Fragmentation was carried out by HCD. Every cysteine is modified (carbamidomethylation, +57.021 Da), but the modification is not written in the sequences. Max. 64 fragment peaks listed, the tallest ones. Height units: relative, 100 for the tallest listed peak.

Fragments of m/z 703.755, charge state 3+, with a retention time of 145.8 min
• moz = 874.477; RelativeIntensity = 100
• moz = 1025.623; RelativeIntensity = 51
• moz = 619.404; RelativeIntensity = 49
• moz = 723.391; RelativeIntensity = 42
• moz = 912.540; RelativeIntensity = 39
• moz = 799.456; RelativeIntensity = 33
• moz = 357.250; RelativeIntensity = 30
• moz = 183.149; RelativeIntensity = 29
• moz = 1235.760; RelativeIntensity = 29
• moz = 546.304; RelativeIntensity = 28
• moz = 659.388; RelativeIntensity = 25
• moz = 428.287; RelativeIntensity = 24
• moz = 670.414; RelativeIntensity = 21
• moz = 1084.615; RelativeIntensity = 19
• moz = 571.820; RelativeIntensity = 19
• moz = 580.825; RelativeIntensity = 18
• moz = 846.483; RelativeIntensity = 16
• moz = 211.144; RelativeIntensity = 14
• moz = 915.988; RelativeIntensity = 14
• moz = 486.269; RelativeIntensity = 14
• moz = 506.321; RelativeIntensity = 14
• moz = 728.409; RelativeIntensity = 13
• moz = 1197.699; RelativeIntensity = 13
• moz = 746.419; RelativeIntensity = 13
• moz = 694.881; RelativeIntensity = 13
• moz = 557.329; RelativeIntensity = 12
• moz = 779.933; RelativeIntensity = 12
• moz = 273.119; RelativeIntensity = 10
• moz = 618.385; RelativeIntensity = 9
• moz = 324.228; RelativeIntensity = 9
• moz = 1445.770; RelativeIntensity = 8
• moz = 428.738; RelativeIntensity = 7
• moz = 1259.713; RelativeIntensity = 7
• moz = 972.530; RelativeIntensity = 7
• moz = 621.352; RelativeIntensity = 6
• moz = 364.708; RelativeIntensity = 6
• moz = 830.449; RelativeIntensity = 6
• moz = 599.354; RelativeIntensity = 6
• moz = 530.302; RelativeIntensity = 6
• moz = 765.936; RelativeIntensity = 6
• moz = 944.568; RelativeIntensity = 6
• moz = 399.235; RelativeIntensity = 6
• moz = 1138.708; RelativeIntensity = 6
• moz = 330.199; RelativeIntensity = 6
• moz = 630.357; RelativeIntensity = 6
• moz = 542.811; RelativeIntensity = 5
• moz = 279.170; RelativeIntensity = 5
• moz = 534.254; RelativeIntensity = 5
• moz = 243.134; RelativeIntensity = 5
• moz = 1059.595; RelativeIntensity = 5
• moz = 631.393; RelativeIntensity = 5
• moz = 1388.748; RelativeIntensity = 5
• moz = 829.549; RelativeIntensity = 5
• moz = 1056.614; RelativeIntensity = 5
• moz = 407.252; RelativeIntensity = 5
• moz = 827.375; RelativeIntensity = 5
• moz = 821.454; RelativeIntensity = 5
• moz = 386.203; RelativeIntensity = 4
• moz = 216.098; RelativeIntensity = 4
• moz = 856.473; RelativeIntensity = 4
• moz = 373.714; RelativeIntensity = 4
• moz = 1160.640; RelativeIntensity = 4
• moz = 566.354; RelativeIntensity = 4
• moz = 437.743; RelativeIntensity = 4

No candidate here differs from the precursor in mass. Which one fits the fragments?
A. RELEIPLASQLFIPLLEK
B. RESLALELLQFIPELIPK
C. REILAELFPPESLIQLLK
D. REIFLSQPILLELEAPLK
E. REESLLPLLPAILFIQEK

D; REIFLSQPILLELEAPLK.

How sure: almost certain
Fragment matches:
183.149 → internal PI-CO
211.144 → internal PI
216.098 → internal SQ
243.134 → internal EI
279.170 → y5²⁺
324.228 → internal PIL
330.199 → b5²⁺
357.250 → y3
364.708 → b6-H2O²⁺
373.714 → b6²⁺
399.235 → b3
428.287 → y4
428.738 → b7-H2O²⁺
437.743 → b7²⁺
486.269 → b8²⁺
542.811 → b9²⁺
546.304 → b4
557.329 → y5
566.354 → internal PILLE
599.354 → b10²⁺
618.385 → y11²⁺
631.393 → a5
659.388 → b5
670.414 → y6
728.409 → b6-H2O
746.419 → b6
799.456 → y7
846.483 → a7
856.473 → b7-H2O
874.477 → b7
912.540 → y8
1025.623 → y9
1056.614 → a9
1084.615 → b9
1138.708 → y10
1197.699 → b10
1235.760 → y11